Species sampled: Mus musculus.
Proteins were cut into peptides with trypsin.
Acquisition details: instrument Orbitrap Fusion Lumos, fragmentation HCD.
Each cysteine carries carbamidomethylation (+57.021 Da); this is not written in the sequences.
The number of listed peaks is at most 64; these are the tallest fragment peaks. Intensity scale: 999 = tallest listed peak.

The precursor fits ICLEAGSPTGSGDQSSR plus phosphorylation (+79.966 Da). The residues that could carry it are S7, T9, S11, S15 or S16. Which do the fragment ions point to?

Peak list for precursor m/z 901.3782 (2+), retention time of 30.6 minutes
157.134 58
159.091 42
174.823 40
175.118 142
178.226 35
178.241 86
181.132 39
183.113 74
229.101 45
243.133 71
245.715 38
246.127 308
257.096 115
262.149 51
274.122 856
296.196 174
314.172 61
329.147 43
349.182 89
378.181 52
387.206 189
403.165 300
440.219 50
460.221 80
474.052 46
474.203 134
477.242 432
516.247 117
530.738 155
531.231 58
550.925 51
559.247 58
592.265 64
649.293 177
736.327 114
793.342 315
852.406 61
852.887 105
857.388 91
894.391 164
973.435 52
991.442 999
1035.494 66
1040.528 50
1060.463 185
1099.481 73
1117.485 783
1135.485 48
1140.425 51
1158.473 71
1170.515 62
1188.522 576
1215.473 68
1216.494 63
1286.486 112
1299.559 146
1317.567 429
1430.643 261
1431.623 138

It sits on S7: ICLEAGS[Phospho]PTGSGDQSSR. The ion evidence from y9 at 894.391 and y10 at 991.442 matches a modified S7 and not a modification on T9. Modification at S7 explains y8 at 793.342, y9 at 894.391 and y10 at 991.442; modification at S11 does not. The observation of y4 at 477.242, y8 at 793.342 and y10 at 991.442 is consistent with S7 and inconsistent with S15.

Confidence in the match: 0.99
Interpreted peaks: 175.118 [y1], 243.133 [int LE], 246.127 [a2], 262.149 [y2], 274.122 [b2], 314.172 [int LEA], 349.182 [y3], 387.206 [b3], 403.165 [int CLE], 474.203 [int CLEA], 477.242 [y4], 516.247 [b4], 530.738 [y11-H3PO4(2+)], 559.247 [y12-H3PO4(2+)], 592.265 [y5], 649.293 [y6], 736.327 [y7], 793.342 [y8], 894.391 [y9], 973.435 [y10-H2O], 991.442 [y10], 1060.463 [y11-H3PO4], 1117.485 [y12-H3PO4], 1140.425 [y11-H2O], 1188.522 [y13-H3PO4], 1215.473 [y12], 1286.486 [y13], 1317.567 [y14-H3PO4], 1430.643 [y15-H3PO4]